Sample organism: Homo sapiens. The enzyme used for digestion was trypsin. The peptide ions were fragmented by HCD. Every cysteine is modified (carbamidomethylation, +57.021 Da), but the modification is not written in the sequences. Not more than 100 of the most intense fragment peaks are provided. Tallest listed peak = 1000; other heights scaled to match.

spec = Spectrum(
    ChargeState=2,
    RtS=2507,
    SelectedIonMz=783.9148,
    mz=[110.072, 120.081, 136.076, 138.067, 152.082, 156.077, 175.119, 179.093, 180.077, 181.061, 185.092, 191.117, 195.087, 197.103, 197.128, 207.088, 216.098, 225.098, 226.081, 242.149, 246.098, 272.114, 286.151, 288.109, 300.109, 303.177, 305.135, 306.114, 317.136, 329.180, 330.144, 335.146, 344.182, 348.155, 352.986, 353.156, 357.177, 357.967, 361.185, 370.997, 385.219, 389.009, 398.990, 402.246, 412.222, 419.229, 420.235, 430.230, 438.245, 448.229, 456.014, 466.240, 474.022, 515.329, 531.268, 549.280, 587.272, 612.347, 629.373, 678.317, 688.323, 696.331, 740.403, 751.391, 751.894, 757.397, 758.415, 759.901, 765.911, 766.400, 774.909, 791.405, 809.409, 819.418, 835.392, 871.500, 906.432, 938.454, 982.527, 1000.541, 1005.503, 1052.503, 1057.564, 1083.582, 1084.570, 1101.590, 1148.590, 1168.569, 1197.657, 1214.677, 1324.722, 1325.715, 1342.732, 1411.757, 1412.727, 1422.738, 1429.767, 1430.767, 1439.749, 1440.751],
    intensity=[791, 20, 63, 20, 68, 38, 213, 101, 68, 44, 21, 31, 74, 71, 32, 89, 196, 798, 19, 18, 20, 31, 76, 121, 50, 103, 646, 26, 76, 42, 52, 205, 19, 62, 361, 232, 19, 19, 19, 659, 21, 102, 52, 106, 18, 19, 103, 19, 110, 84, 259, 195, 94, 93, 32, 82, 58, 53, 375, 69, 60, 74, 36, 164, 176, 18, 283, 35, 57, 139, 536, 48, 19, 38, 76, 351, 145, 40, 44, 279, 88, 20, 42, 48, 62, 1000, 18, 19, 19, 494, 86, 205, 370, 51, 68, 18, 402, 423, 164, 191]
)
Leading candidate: HSQITELENLVQR, near certain, 99%
Elemental formula: C66H111N21O23
Precursor error: -0.7 ppm
Explained intensity: 65%
Protein: Coiled-coil domain-containing protein 68 (CCDC68, Q9H2F9)
Position in protein: 185-197
Taxon: Homo sapiens
Fragment ions:
y9: 1101.590
b2: 225.098
imm(H): 110.072
precursor-H2O²⁺: 774.909
y10: 1214.677
y12+i: 1430.767
y12: 1429.767
y5: 629.373
y11: 1342.732
y7: 871.500
y6: 758.415
y8: 1000.541
b3: 353.156
y1: 175.119
y11-NH3: 1325.715
b3-H2O: 335.146
int(SQ): 216.098
b4: 466.240
a4: 438.245
y3: 402.246
y2: 303.177
y4: 515.329
b2-H2O: 207.088
y11-H2O: 1324.722
b4-H2O: 448.229
b5-H2O: 549.280
y2-NH3: 286.151
b6: 696.331
a2: 197.103
b6-H2O: 678.317
y12-NH3: 1412.727
y9-NH3: 1084.570
y5-NH3: 612.347
y12-H2O: 1411.757
y9-H2O: 1083.582
b7-H2O: 791.405
y8-H2O: 982.527
int(SQI): 329.180
b8: 938.454
y6-H2O: 740.403
y3-NH3: 385.219
b9: 1052.503
int(ITE): 344.182
int(LEN): 357.177
y10-NH3: 1197.657
b7: 809.409
int(SQIT): 430.230
int(QI): 242.149